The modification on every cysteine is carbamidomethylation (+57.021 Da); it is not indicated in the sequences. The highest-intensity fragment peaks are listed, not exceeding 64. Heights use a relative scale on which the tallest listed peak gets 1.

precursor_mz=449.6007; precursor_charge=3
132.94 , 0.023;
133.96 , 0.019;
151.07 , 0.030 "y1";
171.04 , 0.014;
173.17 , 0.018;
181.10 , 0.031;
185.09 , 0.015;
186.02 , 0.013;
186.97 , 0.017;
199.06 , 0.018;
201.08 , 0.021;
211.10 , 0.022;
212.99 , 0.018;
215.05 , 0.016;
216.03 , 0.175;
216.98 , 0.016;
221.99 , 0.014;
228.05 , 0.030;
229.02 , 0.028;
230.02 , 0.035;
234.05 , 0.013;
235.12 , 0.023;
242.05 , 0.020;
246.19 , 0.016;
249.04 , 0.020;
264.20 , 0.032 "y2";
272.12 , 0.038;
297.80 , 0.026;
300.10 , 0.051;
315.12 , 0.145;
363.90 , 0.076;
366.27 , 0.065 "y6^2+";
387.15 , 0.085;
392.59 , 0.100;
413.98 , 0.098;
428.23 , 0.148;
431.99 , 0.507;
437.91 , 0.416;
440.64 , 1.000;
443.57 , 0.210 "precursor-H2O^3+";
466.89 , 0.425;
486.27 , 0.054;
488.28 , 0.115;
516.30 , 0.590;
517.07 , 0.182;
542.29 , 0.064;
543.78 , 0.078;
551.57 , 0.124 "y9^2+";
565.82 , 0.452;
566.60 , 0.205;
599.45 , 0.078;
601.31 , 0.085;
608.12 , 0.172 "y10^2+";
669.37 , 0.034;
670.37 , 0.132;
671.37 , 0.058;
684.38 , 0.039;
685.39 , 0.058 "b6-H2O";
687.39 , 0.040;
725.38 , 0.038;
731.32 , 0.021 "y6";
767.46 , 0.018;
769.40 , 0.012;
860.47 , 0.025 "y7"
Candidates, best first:
1. K(+4.03)LIQESDQHLK(+4.03) (0.70)
Precursor neutral mass: 1345.780 Da

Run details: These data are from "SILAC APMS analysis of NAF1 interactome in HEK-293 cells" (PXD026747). The sample was obtained from Homo sapiens. Sample details: strain: Flp-In T-REx 293; material: cells; time: 3 h induction. Peptides were produced with trypsin as the protease. Instrument used: LTQ Orbitrap Elite. The fragment scans are low resolution (about ±0.5 m/z).